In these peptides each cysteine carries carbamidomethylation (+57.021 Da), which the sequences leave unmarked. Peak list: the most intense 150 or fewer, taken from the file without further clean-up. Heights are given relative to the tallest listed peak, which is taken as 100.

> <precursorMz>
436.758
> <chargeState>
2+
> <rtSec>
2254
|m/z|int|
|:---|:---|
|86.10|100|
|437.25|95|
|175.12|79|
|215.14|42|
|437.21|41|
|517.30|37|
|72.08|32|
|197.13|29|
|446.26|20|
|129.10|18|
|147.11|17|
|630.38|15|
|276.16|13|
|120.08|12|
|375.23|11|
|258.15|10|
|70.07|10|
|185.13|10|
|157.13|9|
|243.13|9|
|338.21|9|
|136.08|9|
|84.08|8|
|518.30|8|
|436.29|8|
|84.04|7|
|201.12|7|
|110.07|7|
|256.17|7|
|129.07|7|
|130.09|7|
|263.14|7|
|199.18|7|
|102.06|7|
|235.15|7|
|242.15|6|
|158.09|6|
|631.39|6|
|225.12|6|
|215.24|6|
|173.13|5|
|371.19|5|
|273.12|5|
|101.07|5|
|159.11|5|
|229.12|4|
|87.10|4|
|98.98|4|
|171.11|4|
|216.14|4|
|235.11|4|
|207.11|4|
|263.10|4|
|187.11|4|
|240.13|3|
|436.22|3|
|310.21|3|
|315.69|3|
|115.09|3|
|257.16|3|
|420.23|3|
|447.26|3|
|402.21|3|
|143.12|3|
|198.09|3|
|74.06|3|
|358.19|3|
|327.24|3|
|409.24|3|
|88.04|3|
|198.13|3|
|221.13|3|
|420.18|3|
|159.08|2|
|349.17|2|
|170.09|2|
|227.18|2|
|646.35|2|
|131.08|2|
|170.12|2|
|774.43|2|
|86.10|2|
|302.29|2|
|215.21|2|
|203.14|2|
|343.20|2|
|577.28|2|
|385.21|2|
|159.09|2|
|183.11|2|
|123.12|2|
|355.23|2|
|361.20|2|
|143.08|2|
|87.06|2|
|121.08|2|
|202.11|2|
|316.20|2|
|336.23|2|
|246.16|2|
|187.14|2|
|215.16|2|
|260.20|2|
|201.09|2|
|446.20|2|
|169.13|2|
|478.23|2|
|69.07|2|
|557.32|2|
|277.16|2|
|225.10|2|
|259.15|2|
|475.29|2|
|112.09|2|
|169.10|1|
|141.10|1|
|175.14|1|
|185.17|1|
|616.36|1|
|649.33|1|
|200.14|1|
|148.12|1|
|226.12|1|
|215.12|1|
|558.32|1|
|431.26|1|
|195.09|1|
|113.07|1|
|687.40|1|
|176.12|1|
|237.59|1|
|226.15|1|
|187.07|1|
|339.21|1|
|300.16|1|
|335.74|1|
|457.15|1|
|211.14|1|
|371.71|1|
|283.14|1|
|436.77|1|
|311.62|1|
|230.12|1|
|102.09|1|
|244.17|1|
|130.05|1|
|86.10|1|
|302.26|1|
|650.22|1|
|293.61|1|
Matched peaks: 72.08 -> immonium V, 84.04 -> immonium E-H2O, 84.08 -> immonium K-NH3, 86.10 -> immonium L/I, 102.06 -> a1, 115.09 -> internal-AA-CO, 129.10 -> y1-H2O, 130.09 -> y1-NH3, 143.08 -> internal-AA, 143.12 -> internal-AV-CO, 147.11 -> y1, 148.12 -> y1 M+1, 157.13 -> internal-IA-CO, 171.11 -> internal-AV, 185.13 -> internal-IA, 199.18 -> internal-II-CO, 201.12 -> internal-VE-CO, 215.12 -> y4-NH3(2+), 215.14 -> a2, 225.12 -> b2-H2O, 227.18 -> internal-II, 229.12 -> internal-VE, 242.15 -> internal-AAV, 243.13 -> b2, 256.17 -> internal-IAA, 258.15 -> y2-H2O, 259.15 -> y2-H2O M+1, 276.16 -> y2, 277.16 -> y2 M+1, 300.16 -> internal-AVE, 315.69 -> y6(2+), 316.20 -> y6(2+) M+1, 338.21 -> b3-H2O, 339.21 -> b3-H2O M+1, 355.23 -> internal-IAAV, 375.23 -> y3, 409.24 -> b4-H2O, 446.26 -> y4, 447.26 -> y4 M+1, 517.30 -> y5, 518.30 -> y5 M+1, 630.38 -> y6, 631.39 -> y6 M+1
Best hit: EIIAAVEK
Match probability: 99%
Alternatives: nothing close
Elemental formula: C39H69N9O13
Monoisotopic mass: 871.5015 Da
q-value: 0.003
Source protein: Glutamine synthetase (Esi_0188_0005, D7FPA7)
Position in protein: 246-253
Species: Ectocarpus siliculosus
Measured neutral mass: 871.501 Da
Residues the ladder does not order: E1-I2

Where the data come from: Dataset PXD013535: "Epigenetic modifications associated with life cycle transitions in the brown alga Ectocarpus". The sample was prepared from Ectocarpus siliculosus. The sample: strain: Ec32; material: histones from isolated nuclei; extract: acid-extracted histones, SDS-PAGE gel band, protease digest. The proteins underwent trypsin digestion. Precursors were fragmented using HCD; instrument: Q Exactive HF-X.